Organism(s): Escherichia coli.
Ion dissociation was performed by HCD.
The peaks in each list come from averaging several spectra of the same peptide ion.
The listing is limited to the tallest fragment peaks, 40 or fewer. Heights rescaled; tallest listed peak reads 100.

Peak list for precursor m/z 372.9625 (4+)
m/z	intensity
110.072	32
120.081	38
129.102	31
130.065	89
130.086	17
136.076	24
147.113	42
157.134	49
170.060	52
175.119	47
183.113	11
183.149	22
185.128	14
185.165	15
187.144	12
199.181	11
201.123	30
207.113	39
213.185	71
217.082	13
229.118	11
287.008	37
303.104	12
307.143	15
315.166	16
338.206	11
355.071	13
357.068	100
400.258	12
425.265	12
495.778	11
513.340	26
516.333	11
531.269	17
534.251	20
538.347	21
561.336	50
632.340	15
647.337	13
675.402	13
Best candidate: LSNIASEVHLIHR (99%)
Formula: C65H109N21O19; Source protein: Thioredoxin reductase (trxB, P0A9P4); Position in protein: 165-177; Taxon: Escherichia coli
Marked peaks:
ion	m/z
immonium H	110.072
y1	175.119
b2-18	183.113
b2	201.123
b3	315.166
y5(2+)	338.206
y3	425.265
y8(2+)	495.778
y4	538.347
y5	675.402